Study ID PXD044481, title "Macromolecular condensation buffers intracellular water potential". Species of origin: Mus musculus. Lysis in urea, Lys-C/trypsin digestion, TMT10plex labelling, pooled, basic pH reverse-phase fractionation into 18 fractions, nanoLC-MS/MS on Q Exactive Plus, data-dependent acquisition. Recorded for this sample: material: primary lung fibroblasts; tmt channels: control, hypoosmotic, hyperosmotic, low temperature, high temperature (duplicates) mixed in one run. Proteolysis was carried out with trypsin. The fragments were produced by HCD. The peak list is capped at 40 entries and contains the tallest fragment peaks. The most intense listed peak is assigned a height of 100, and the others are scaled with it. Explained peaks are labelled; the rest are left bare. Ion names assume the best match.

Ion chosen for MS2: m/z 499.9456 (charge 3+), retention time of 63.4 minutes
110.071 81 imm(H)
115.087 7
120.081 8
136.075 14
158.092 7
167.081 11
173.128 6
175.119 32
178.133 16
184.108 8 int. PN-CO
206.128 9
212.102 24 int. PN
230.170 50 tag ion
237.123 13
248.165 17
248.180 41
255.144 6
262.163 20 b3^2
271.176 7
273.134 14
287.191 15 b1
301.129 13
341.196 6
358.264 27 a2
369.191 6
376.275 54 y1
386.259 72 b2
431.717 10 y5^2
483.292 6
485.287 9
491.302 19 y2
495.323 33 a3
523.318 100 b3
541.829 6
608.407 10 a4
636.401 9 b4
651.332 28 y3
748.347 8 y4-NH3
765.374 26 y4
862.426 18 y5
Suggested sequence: [TMT6plex]-GVHIPNC[Carbamidomethyl]DK[TMT6plex]
P(correct): 99%
Precursor mass error: -1.7 ppm
Intensity explained: 71%
Bond coverage: 8 of 8
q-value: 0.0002
Source protein: Insulin-like growth factor-binding protein 3 (Igfbp3, P47878)
Taxon: Mus musculus
Measured neutral mass: 1496.815 Da
Order not shown by the fragments: none